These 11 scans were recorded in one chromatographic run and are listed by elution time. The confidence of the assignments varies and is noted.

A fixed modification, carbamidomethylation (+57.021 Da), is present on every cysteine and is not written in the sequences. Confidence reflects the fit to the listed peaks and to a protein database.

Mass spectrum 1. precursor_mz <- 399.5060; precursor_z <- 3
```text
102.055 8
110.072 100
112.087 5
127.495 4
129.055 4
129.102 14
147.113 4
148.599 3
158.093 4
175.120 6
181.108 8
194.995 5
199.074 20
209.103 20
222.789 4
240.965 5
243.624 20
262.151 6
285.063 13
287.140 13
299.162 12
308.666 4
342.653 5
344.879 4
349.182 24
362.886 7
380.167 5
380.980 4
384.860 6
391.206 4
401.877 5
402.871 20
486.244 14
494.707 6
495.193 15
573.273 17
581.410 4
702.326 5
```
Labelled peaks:
- y1 +R, 175.120
- y2 +S, 262.151
- y3 +S, 349.182
- y4 +H, 486.244
- y4²⁺, 243.624
- y5 +S, 573.273
- y5²⁺, 287.140
- y9²⁺, 494.707
- b2 +HA, 209.103
- b4 +GN, 380.167
- b5 +N(deam), 495.193
- y1-NH3, 158.093
- y6-H2O²⁺, 342.653
- a2, 181.108
- imm E, 102.055
- imm H, 110.072
- imm R-NH3, 112.087
Putative IDs:
1. HAGNN(deam)ESHSSR (confidence 0.95)

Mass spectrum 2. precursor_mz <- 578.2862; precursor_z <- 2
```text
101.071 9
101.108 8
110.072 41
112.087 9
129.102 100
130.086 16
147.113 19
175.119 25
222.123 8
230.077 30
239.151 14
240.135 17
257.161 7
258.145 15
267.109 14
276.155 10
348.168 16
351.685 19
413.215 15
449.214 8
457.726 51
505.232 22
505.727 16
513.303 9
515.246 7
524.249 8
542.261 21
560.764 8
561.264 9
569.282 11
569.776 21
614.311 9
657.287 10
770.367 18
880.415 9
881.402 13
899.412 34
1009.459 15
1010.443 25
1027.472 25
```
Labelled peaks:
- y1 +K, 147.113
- y2 +E, 276.155
- y3 +H, 413.215
- y4 +E, 542.261
- y5 +D, 657.287
- y6 +L, 770.367
- y7 +E, 899.412
- y8 +Q, 1027.472
- b2 +KQ, 257.161
- b5 +ELD, 614.311
- b7 +EH, 880.415
- b8 +E, 1009.459
- b8²⁺, 505.232
- y1-H2O, 129.102
- y1-NH3, 130.086
- y2-H2O, 258.145
- y4-H2O, 524.249
- y7-H2O, 881.402
- y8-NH3, 1010.443
- y8-NH3²⁺, 505.727
- b2-H2O, 239.151
- b2-NH3, 240.135
- a1, 101.108
- precursor-H2O²⁺, 569.282
- precursor-NH3²⁺, 569.776
- internal EH, 267.109
- imm Q, 101.071
- imm H, 110.072
Putative IDs:
1. KQELDEHEK (confidence 0.99)

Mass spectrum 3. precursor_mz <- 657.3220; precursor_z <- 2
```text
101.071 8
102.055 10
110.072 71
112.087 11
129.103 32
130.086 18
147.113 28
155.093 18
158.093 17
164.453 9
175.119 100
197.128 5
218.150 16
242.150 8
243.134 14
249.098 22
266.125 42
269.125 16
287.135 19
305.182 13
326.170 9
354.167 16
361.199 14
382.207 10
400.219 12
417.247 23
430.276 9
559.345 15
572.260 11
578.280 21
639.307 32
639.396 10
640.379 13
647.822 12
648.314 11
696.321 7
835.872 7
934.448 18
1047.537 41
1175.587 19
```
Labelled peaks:
- y1 +K, 147.113
- y2 +A, 218.150
- y3 +S, 305.182
- y6 +GSE, 578.280
- y9 +NEL, 934.448
- y10 +L, 1047.537
- y11 +Q, 1175.587
- b2 +HQ, 266.125
- y1-H2O, 129.103
- y1-NH3, 130.086
- b2-NH3, 249.098
- b3-H2O, 361.199
- precursor-H2O²⁺, 647.822
- precursor-NH3²⁺, 648.314
- internal QL, 242.150
- internal EL, 243.134
- imm Q, 101.071
- imm E, 102.055
- imm H, 110.072
Putative IDs:
1. HQLNELGSESAK as its M+1 isotope (confidence 0.90)

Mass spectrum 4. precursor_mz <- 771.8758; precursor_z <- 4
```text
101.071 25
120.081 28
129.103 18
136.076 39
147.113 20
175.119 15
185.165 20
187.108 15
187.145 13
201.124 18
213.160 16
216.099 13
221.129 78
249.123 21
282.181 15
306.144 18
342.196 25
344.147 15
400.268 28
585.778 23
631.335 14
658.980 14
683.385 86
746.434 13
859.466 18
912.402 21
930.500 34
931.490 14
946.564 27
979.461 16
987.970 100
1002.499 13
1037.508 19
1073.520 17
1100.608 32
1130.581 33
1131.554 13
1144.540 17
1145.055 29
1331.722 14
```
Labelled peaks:
- y1 +K, 147.113
- y3 +PR, 400.268
- y6 +PGE, 683.385
- y6²⁺, 342.196
- y17²⁺, 987.970
- y17³⁺, 658.980
- y18²⁺ +V, 1037.508
- y20²⁺ +DV, 1144.540
- b2 +TF, 249.123
- b3 +G, 306.144
- b8, 912.402
- y1-H2O, 129.103
- y17-NH3²⁺, 979.461
- a2, 221.129
- internal NT, 216.099
- imm Q, 101.071
- imm F, 120.081
- imm Y, 136.076
Putative IDs:
1. TFGYNTIDVVPTYEHYANSTQPGEPRK (confidence 0.90)

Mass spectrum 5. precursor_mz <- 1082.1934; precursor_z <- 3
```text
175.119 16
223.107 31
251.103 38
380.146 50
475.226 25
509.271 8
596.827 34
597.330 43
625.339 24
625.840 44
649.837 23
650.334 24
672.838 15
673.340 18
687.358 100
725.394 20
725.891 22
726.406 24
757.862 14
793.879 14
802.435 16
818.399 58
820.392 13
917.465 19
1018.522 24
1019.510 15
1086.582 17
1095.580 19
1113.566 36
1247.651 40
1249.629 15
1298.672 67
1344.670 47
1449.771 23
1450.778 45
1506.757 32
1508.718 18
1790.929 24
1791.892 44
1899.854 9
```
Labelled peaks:
- y1 +R, 175.119
- y6, 687.358
- y7 +M, 818.399
- y8 +V, 917.465
- y9 +T, 1018.522
- y12 +PTQ, 1344.670
- y12²⁺, 672.838
- b11, 1113.566
- b15²⁺, 757.862
- y12²⁺ M+1, 673.340
Putative IDs:
1. AADGPGDRFIIGESQAGEQPTQTVMPGQVMR as its M+1 isotope (confidence 0.90)

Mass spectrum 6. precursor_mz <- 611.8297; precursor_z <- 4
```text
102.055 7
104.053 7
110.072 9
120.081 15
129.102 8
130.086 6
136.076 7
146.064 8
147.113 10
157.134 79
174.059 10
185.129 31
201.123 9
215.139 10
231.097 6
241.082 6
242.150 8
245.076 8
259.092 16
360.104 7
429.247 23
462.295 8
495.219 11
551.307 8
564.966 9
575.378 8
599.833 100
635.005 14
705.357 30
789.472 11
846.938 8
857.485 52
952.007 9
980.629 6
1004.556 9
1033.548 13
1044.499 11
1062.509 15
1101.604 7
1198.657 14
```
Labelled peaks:
- y1 +K, 147.113
- y7, 857.485
- y7²⁺, 429.247
- y8 +F, 1004.556
- y9 +P, 1101.604
- y9²⁺, 551.307
- y10 +P, 1198.657
- y10²⁺, 599.833
- y14²⁺, 846.938
- y14³⁺, 564.966
- y16²⁺ +PI, 952.007
- y16³⁺, 635.005
- b2 +AL, 185.129
- y1-H2O, 129.102
- y1-NH3, 130.086
- a2, 157.134
- internal SL, 201.123
- internal EE-CO, 231.097
- internal EE-H2O, 241.082
- internal ED, 245.076
- internal EE, 259.092
- internal HIED, 495.219
- internal PIHIED, 705.357
- imm E, 102.055
- imm H, 110.072
- imm F, 120.081
Putative IDs:
1. ALEEVPIHIEDPPFPSLRQEK (confidence 0.90)

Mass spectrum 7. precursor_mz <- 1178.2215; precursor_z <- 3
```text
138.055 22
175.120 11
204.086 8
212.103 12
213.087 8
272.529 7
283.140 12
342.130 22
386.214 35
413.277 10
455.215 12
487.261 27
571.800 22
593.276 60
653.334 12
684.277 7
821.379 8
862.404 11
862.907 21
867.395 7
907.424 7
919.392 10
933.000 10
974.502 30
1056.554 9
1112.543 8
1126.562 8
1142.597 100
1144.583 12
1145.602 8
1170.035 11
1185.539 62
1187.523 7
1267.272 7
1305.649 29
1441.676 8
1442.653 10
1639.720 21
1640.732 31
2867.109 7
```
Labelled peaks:
- y1 +R, 175.120
- y3 +PN, 386.214
- y4 +T, 487.261
- y8, 974.502
- y10 +PA, 1142.597
- y10²⁺, 571.800
- y11 +Y, 1305.649
- y11²⁺, 653.334
- b9, 919.392
Putative IDs:
1. NADMGVM(ox)ALTYDPTTALQNGFYPAPYNITPNR (confidence 0.30)
2. NADM(ox)GVMALTYDPTTALQNGFYPAPYNITPNR (confidence 0.25)

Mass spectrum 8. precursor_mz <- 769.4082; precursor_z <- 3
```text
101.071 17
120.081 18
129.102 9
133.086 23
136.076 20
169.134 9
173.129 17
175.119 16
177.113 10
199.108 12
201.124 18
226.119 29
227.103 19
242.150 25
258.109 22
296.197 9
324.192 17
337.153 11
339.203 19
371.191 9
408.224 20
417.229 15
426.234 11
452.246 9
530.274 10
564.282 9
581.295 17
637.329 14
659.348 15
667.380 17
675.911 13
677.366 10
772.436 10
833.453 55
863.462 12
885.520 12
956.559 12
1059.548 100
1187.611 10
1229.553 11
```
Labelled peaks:
- y1 +R, 175.119
- y5, 637.329
- y7 +PV, 833.453
- y7²⁺, 417.229
- y9 +PE, 1059.548
- y9²⁺, 530.274
- y10 +Q, 1187.611
- y15²⁺, 863.462
- b3 +(pyro)-QVI, 324.192
- b4 +Q, 452.246
- b5 +E, 581.295
- y7-H2O²⁺, 408.224
- a3, 296.197
- internal LS-CO, 173.129
- internal EP-CO, 199.108
- internal LS, 201.124
- internal PQ, 226.119
- internal EP, 227.103
- internal IQ, 242.150
- internal QE, 258.109
- internal PQL, 339.203
- internal IQE, 371.191
- internal PQLS, 426.234
- internal PQLSLQ, 667.380
- imm Q, 101.071
- imm F, 120.081
Putative IDs:
1. (pyro)-QVIQEPQLSLQPEPVFTVDR (confidence 0.90)

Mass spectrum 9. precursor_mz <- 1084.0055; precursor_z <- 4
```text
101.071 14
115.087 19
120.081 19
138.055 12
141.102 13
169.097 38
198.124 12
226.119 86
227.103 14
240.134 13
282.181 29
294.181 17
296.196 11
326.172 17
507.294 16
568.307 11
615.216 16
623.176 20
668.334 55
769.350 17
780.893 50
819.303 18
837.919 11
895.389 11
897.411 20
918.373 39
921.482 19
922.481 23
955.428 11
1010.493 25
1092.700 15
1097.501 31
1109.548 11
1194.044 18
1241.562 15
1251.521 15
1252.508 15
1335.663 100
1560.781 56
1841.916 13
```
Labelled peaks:
- y2 +FK, 294.181
- y6, 769.350
- y7 +Q, 897.411
- y8 +I, 1010.493
- y9 +V, 1109.548
- y11 +PE, 1335.663
- y11²⁺, 668.334
- y13 +PQ, 1560.781
- y13²⁺, 780.893
- y16 +PAL, 1841.916
- y16²⁺, 921.482
- b5, 623.176
- b7 +PV, 819.303
- b8 +V, 918.373
- b11 +GEF, 1251.521
- internal AP-CO, 141.102
- internal AP, 169.097
- internal PQ-CO, 198.124
- internal PQ, 226.119
- internal PE, 227.103
- internal APA, 240.134
- internal PAL, 282.181
- internal PVV, 296.196
- internal PEV, 326.172
- internal PALPQ, 507.294
- internal PCQND, 615.216
- imm Q, 101.071
- imm F, 120.081
Putative IDs:
1. EMDSCPVVGEFPCQNDINLSQAPALPQPEVIQNMTEFK (confidence 0.90)

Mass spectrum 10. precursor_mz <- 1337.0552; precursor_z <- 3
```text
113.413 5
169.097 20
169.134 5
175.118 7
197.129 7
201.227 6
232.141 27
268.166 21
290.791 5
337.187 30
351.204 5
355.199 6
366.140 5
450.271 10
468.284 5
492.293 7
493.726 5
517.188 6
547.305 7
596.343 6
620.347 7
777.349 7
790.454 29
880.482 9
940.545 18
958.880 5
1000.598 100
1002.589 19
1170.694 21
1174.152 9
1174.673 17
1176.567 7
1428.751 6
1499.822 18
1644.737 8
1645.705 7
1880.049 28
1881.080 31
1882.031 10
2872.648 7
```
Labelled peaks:
- y1 +R, 175.118
- y2 +G, 232.141
- y4 +FI, 492.293
- y5 +Q, 620.347
- y7 +GL, 790.454
- y9 +PI, 1000.598
- y11 +GL, 1170.694
- y14 +SNQ, 1499.822
- y18, 1880.049
- y18²⁺, 940.545
- b5, 517.188
- b7 +IF, 777.349
- b11, 1176.567
- b16-H2O, 1644.737
- internal PA, 169.097
- internal PV-CO, 169.134
- internal PV, 197.129
- internal GLP, 268.166
- internal PAVS, 355.199
- internal PAVSI, 468.284
Putative IDs:
1. SAQDDIFTQAVNMAGLPAVSIPVALSNQGLPIGLQFIGR (confidence 0.90)

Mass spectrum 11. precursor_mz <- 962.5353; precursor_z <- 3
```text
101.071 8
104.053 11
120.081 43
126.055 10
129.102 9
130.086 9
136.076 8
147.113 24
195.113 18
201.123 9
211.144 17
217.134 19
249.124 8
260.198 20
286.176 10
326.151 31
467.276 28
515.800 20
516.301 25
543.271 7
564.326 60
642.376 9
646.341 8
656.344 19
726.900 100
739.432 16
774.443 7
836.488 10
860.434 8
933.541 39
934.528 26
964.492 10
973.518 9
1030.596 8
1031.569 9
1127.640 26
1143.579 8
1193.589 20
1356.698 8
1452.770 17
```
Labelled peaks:
- y1 +K, 147.113
- y2 +I, 260.198
- y6, 642.376
- y7 +P, 739.432
- y8 +P, 836.488
- y9 +P, 933.541
- y9²⁺, 467.276
- y10 +P, 1030.596
- y10²⁺, 515.800
- y11 +P, 1127.640
- y11²⁺, 564.326
- y14²⁺ +PPM, 726.900
- b2 +TF, 249.124
- y1-H2O, 129.102
- y1-NH3, 130.086
- y15-H2O²⁺, 774.443
- internal PP, 195.113
- internal LP, 211.144
- internal PPM, 326.151
- internal PTACLL, 656.344
- imm M, 104.053
- imm F, 120.081
- y10²⁺ M+1, 516.301
Putative IDs:
1. TFVPTACLLGFLLPPMPPPPPPGVEIK (confidence 0.90)

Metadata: Species sampled: Homo sapiens. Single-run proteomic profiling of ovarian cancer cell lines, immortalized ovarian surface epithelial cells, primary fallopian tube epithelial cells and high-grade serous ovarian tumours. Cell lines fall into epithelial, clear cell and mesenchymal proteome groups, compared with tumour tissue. Conditions of this sample: material: cell line; strain: OVISE. The digest was prepared with trypsin. Method used for fragmentation: HCD.